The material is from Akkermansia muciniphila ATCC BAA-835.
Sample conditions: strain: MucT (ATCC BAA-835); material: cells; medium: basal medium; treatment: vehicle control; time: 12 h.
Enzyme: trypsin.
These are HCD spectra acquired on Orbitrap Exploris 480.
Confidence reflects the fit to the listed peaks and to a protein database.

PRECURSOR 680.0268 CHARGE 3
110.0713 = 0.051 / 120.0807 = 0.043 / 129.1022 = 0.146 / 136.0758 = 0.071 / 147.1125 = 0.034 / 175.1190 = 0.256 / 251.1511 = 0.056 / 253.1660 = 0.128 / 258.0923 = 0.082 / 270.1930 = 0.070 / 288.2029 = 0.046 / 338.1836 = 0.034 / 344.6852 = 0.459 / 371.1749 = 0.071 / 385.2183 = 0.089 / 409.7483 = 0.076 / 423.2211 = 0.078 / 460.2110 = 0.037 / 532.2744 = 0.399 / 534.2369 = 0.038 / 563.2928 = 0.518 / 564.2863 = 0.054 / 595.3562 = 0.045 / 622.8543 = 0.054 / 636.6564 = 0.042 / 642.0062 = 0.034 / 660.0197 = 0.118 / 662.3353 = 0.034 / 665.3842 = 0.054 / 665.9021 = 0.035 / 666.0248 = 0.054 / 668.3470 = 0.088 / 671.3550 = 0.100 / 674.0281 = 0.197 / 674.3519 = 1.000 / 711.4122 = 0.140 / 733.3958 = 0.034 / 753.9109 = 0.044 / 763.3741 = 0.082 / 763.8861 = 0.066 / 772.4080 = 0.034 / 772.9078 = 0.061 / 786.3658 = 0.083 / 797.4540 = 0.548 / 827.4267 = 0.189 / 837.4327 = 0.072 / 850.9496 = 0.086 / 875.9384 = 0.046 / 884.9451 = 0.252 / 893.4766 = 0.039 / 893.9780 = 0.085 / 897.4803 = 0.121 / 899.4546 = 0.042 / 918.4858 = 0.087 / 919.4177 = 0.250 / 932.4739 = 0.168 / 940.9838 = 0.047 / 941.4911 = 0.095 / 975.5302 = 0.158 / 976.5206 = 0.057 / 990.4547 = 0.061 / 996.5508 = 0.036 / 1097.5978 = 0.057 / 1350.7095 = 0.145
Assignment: LRDKGYIEFLDRGHYR - 0.99
Formula: C92H140N28O25
Matched intensity: 52%
From protein: Type II site-specific deoxyribonuclease (Amuc_1564, B2ULJ8)
Taxon: Akkermansia muciniphila
Precursor neutral mass: 2037.059 Da
Order not fixed by the main ion series: L1-R2, G5-Y6, I7-E8, F9-D11, G13-H14
Assignments: imm(H) 110.0713 | imm(F) 120.0807 | imm(Y) 136.0758 | y1 175.1190 | b2-NH3 253.1660 | b2 270.1930 | y2 338.1836 | y5 2+ 344.6852 | b3 385.2183 | y8 2+ 532.2744 | precursor-H2O 3+ 674.0281 | precursor-NH3 3+ 674.3519 | b6 733.3958 | b12 2+ 753.9109 | y12 2+ 763.3741 | y6-NH3 786.3658 | y13 2+ 827.4267 | b14 2+ 850.9496 | y14-H2O 2+ 875.9384 | y14 2+ 884.9451 | y7-NH3 899.4546 | b15 2+ 932.4739 | b8 975.5302 | b11 1350.7095
Looks chimeric with: VYTVGEPTPLQR/2 at m/z 680.37, with y6 711.4122 | y8 897.4803 | y9 996.5508 | y10 1097.5978